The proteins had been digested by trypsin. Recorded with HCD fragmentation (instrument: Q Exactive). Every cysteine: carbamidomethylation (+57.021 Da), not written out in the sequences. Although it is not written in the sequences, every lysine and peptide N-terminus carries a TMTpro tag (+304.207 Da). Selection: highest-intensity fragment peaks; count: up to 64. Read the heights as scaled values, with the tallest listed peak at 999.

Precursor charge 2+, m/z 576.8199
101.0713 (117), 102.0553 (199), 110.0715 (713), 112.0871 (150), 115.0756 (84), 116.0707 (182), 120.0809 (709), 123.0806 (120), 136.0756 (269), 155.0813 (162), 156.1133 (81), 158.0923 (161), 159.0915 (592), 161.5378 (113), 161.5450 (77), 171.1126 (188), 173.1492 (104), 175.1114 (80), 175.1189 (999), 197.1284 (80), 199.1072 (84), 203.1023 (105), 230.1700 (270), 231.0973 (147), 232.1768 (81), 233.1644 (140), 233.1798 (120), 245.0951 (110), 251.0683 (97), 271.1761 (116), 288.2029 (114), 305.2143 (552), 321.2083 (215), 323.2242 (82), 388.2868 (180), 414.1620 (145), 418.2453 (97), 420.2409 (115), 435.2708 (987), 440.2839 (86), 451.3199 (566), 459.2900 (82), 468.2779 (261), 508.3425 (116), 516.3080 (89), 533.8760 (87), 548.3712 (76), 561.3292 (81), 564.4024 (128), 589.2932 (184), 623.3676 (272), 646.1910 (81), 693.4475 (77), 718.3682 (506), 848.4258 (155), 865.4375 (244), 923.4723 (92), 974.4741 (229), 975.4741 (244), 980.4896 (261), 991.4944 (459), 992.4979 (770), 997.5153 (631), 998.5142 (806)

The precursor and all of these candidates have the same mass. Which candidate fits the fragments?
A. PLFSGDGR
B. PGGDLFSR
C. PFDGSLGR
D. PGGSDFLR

D, which is PGGSDFLR.

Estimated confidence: 98%
Marked peaks: 175.1189 y1; 288.2029 y2; 435.2708 y3; 459.2900 b2; 516.3080 b3; 718.3682 b5; 865.4375 b6; 158.0923 y1-NH3; 271.1761 y2-NH3; 418.2453 y3-NH3; 112.0871 imm(R-NH3); 120.0809 imm(F); 305.2143 intact tag